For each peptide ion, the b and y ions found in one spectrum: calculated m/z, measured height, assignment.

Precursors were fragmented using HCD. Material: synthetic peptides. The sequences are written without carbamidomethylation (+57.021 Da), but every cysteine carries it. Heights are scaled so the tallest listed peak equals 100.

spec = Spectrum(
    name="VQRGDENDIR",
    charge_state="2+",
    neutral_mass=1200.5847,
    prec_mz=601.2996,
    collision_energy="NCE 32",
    peaks=[
    (175.119,40,"y1"),
    (228.134,11,"b2"),
    (288.203,87,"y2"),
    (457.702,12,"b8^2"),
    (556.284,24,"b5"),
    (646.315,14,"y5"),
    (685.326,9,"b6"),
    (818.364,8,"y7"),
    (914.396,100,"b8")
]
)

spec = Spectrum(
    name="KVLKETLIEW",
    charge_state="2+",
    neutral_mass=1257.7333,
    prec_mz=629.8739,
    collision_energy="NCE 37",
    peaks=[
    (205.097,100,"y1"),
    (228.171,9,"b2"),
    (334.140,9,"y2"),
    (341.255,22,"b3"),
    (406.766,5,"b7^2"),
    (469.350,18,"b4"),
    (598.392,13,"b5"),
    (699.440,23,"b6"),
    (812.524,69,"b7"),
    (925.608,39,"b8"),
    (1031.577,5,"y8"),
    (1054.651,16,"b9")
]
)

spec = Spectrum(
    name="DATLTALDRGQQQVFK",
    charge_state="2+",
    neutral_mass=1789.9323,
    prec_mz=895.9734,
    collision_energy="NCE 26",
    peaks=[
    (147.113,30,"y1"),
    (288.119,24,"b3"),
    (294.181,100,"y2"),
    (393.250,21,"y3"),
    (401.203,11,"b4"),
    (495.778,5,"y8^2"),
    (502.251,7,"b5"),
    (521.308,15,"y4"),
    (573.288,14,"b6"),
    (635.823,17,"b12^2"),
    (649.367,14,"y5"),
    (686.372,7,"b7"),
    (695.875,6,"y12^2"),
    (699.852,63,"b13^2"),
    (749.386,39,"b14^2"),
    (752.418,13,"y13^2"),
    (801.399,8,"b8"),
    (802.941,18,"y14^2"),
    (834.447,6,"y7"),
    (838.460,83,"y15^2"),
    (957.500,21,"b9"),
    (990.548,48,"y8"),
    (1105.575,15,"y9"),
    (1142.580,23,"b11"),
    (1218.659,13,"y10"),
    (1270.639,26,"b12"),
    (1289.696,15,"y11"),
    (1390.744,14,"y12"),
    (1398.697,19,"b13"),
    (1497.766,42,"b14"),
    (1644.834,8,"b15")
]
)

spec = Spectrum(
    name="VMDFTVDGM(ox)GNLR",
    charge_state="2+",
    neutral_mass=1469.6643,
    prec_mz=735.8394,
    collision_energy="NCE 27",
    peaks=[
    (175.119,16,"y1"),
    (231.116,30,"b2"),
    (288.203,7,"y2"),
    (346.143,69,"b3"),
    (459.267,11,"y4"),
    (489.737,4,"y9^2"),
    (493.212,6,"b4"),
    (563.271,9,"y10^2"),
    (594.259,8,"b5"),
    (663.324,42,"y6"),
    (686.305,6,"y12^2"),
    (693.328,7,"b6"),
    (778.351,100,"y7"),
    (808.355,6,"b7"),
    (877.420,64,"y8"),
    (978.467,60,"y9"),
    (1125.536,29,"y10"),
    (1240.563,72,"y11"),
    (1371.603,7,"y12")
]
)

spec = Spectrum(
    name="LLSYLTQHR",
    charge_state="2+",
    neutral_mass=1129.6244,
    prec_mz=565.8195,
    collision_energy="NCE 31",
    peaks=[
    (175.119,8,"y1"),
    (227.175,23,"b2"),
    (271.146,1,"y4^2"),
    (312.178,6,"y2"),
    (314.207,9,"b3"),
    (327.688,4,"y5^2"),
    (409.219,7,"y6^2"),
    (440.236,7,"y3"),
    (452.735,22,"y7^2"),
    (477.271,2,"b4"),
    (509.277,10,"y8^2"),
    (541.284,36,"y4"),
    (590.355,1,"b5"),
    (654.368,32,"y5"),
    (691.403,1,"b6"),
    (817.432,23,"y6"),
    (904.464,100,"y7"),
    (956.520,1,"b8"),
    (1017.548,7,"y8")
]
)

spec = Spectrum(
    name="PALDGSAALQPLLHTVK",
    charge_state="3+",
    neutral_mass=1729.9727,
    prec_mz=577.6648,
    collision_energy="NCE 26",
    peaks=[
    (147.113,2,"y1"),
    (169.097,10,"b2"),
    (282.181,4,"b3"),
    (347.229,2,"y3"),
    (397.208,9,"b4"),
    (404.258,36,"y7^2"),
    (454.230,1,"b5"),
    (468.287,2,"y8^2"),
    (484.288,5,"y4"),
    (524.829,3,"y9^2"),
    (541.262,2,"b6"),
    (597.372,6,"y5"),
    (612.299,11,"b7"),
    (639.382,1,"y12^2"),
    (667.893,5,"y13^2"),
    (683.336,54,"b8"),
    (710.456,4,"y6"),
    (725.407,9,"y14^2"),
    (781.949,20,"y15^2"),
    (796.420,14,"b9"),
    (807.509,100,"y7"),
    (817.467,11,"y16^2"),
    (924.479,8,"b10"),
    (935.567,8,"y8"),
    (1048.651,3,"y9"),
    (1119.688,1,"y10")
]
)

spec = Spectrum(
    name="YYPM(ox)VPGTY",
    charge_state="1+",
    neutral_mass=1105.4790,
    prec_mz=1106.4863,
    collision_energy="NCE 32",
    peaks=[
    (182.081,5,"y1"),
    (283.129,14,"y2"),
    (327.134,16,"b2"),
    (340.150,4,"y3"),
    (424.187,10,"b3"),
    (437.203,100,"y4"),
    (536.271,24,"y5"),
    (571.222,16,"b4"),
    (670.291,6,"b5"),
    (780.360,16,"y7")
]
)

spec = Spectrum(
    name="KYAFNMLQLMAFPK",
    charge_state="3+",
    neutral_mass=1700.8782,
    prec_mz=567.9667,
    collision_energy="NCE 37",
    peaks=[
    (147.113,15,"y1"),
    (244.166,100,"y2"),
    (292.166,1,"b2"),
    (297.159,1,"y5^2"),
    (312.661,1,"b5^2"),
    (363.203,6,"b3"),
    (391.234,26,"y3"),
    (462.271,18,"y4"),
    (510.271,9,"b4"),
    (593.312,35,"y5"),
    (624.314,29,"b5"),
    (706.396,28,"y6"),
    (755.354,46,"b6"),
    (834.454,24,"y7"),
    (868.439,9,"b7"),
    (947.538,5,"y8"),
    (996.497,6,"b8"),
    (1109.581,1,"b9")
]
)

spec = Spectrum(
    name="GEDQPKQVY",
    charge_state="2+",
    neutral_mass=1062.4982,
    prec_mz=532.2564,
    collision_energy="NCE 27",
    peaks=[
    (182.081,100,"y1"),
    (187.071,32,"b2"),
    (281.150,28,"y2"),
    (302.098,16,"b3"),
    (317.682,1,"y5^2"),
    (328.156,1,"b6^2"),
    (381.711,1,"y6^2"),
    (392.185,19,"b7^2"),
    (409.208,4,"y3"),
    (430.157,14,"b4"),
    (439.224,2,"y7^2"),
    (441.719,7,"b8^2"),
    (503.746,1,"y8^2"),
    (527.210,2,"b5"),
    (537.303,5,"y4"),
    (634.356,76,"y5"),
    (655.305,12,"b6"),
    (762.414,4,"y6"),
    (783.363,76,"b7"),
    (877.441,15,"y7"),
    (882.432,77,"b8")
]
)

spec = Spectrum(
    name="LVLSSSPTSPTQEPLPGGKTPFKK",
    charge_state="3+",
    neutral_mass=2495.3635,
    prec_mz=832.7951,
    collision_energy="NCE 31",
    peaks=[
    (147.113,4,"y1"),
    (213.160,100,"b2"),
    (275.208,5,"y2"),
    (326.244,16,"b3"),
    (413.276,7,"b4"),
    (480.287,21,"y9^2"),
    (519.329,22,"y4"),
    (585.356,5,"y11^2"),
    (587.340,2,"b6"),
    (620.377,7,"y5"),
    (785.440,2,"b8"),
    (805.493,2,"y7"),
    (812.956,14,"y15^2"),
    (856.473,7,"y16^2"),
    (862.515,3,"y8"),
    (906.996,4,"y17^2"),
    (955.523,30,"y18^2"),
    (959.567,34,"y9"),
    (999.039,10,"y19^2"),
    (1042.555,8,"y20^2"),
    (1070.573,2,"b11"),
    (1072.651,2,"y10"),
    (1086.071,16,"y21^2"),
    (1169.704,25,"y11"),
    (1298.747,4,"y12"),
    (1426.805,1,"y13"),
    (1624.906,6,"y15")
]
)

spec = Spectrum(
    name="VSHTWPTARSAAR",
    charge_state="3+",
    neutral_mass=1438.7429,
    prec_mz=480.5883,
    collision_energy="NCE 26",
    peaks=[
    (175.119,6,"y1"),
    (187.108,5,"b2"),
    (306.150,10,"b5^2"),
    (324.167,12,"b3"),
    (366.709,1,"y7^2"),
    (404.225,2,"y4"),
    (415.236,26,"y8^2"),
    (425.214,7,"b4"),
    (508.275,48,"y9^2"),
    (518.770,1,"b9^2"),
    (558.799,100,"y10^2"),
    (597.804,1,"b11^2"),
    (611.294,2,"b5"),
    (627.329,25,"y11^2"),
    (633.323,1,"b12^2"),
    (670.845,12,"y12^2"),
    (829.464,1,"y8")
]
)